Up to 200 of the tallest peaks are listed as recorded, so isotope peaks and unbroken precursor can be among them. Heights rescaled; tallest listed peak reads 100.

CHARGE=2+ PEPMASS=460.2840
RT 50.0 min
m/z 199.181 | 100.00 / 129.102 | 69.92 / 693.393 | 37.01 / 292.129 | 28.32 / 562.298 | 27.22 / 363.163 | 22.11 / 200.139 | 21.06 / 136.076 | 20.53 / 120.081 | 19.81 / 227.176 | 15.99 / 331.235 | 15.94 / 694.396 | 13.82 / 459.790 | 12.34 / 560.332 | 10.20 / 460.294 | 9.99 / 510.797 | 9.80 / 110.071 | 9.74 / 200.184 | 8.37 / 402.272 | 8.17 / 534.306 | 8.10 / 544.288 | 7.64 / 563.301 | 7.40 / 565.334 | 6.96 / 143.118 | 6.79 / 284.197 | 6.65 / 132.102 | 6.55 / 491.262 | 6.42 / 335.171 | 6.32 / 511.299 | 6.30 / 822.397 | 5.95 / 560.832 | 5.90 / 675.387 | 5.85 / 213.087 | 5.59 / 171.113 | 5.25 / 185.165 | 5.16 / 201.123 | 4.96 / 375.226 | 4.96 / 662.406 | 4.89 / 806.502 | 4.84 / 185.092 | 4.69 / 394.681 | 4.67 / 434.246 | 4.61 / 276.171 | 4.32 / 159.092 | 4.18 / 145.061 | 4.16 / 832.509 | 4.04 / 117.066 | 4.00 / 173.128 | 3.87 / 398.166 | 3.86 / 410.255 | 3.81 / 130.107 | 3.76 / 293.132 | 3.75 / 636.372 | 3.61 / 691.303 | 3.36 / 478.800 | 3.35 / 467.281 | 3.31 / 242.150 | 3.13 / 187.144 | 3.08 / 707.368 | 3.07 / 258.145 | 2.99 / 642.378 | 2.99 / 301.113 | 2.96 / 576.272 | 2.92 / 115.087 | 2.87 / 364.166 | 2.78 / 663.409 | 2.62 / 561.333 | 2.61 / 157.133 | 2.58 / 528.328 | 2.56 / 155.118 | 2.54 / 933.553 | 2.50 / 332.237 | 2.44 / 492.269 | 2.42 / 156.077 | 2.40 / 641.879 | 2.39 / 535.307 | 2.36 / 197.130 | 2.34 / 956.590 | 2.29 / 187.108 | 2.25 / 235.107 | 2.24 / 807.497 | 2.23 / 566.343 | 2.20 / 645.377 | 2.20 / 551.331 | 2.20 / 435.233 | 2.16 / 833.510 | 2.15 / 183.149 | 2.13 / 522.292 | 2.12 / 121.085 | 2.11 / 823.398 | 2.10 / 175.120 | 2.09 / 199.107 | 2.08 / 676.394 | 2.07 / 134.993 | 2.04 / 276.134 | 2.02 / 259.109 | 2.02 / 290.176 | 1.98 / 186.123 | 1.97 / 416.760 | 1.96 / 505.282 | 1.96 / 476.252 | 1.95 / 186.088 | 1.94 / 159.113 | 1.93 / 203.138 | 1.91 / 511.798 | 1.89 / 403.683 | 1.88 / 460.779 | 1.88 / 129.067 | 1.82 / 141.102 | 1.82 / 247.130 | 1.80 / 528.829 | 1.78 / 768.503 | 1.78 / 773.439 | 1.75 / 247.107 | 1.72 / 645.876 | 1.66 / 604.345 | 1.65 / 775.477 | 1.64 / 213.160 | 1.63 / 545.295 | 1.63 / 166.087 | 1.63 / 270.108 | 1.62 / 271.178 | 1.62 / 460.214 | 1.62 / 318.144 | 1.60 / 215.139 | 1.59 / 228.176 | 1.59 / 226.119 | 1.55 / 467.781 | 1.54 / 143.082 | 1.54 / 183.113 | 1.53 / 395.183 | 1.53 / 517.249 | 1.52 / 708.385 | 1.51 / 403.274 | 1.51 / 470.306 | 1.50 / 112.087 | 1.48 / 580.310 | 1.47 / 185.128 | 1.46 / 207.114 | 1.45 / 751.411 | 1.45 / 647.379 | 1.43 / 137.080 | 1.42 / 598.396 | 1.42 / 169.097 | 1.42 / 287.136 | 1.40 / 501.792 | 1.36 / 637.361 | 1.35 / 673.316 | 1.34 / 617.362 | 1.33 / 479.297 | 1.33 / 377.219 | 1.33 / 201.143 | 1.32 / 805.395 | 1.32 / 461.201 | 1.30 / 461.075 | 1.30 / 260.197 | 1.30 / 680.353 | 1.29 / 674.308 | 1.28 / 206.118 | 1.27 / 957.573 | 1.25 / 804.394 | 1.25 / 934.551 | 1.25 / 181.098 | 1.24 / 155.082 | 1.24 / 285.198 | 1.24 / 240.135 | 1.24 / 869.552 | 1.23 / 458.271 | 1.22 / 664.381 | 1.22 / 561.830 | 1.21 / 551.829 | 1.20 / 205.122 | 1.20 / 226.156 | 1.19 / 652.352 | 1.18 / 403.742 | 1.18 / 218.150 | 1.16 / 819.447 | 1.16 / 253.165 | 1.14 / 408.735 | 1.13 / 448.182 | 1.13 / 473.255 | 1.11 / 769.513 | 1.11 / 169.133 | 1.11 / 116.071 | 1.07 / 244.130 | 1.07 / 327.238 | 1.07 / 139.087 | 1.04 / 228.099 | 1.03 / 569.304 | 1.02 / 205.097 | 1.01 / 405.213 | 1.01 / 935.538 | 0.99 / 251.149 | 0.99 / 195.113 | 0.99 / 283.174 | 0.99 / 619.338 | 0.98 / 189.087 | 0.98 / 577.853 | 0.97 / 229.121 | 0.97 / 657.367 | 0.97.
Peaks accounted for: 132.102 [y1]; 136.076 [Y immonium]; 137.080 [Y immonium isotope]; 185.128 [y2-H2O]; 199.181 [a2]; 200.184 [a2 isotope]; 203.138 [y2]; 227.176 [b2]; 228.176 [b2 isotope]; 242.150 [int. IGA]; 271.178 [int. AKA]; 283.174 [y5²⁺]; 284.197 [b3]; 285.198 [b3 isotope]; 292.129 [int. GAY]; 293.132 [int. GAY isotope]; 331.235 [y3]; 332.237 [y3 isotope]; 402.272 [y4]; 403.274 [y4 isotope]; 403.742 [y8²⁺]; 405.213 [int. IGAY]; 565.334 [y5]; 636.372 [y6]; 693.393 [y7]; 694.396 [y7 isotope]
Candidate: LIGAYAKAL
Certainty: high, 99%
Modified residues: none | Molecular formula: C44H74N10O11 | Calculated mass: 918.5539 Da | Explained intensity: 33% | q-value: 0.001 | From protein: T-complex protein 1 subunit eta (CCT7, Q99832) | Location: 434-442 | Protein's organism: Homo sapiens | Precursor neutral mass: 918.553 Da

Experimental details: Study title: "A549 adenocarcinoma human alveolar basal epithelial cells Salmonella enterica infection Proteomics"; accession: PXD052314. The study covers Escherichia coli and Homo sapiens. Sample details: strain: A549; material: cells. The peptides were not produced by a protease digestion step. Fragmentation: HCD; instrument: Orbitrap Exploris 480.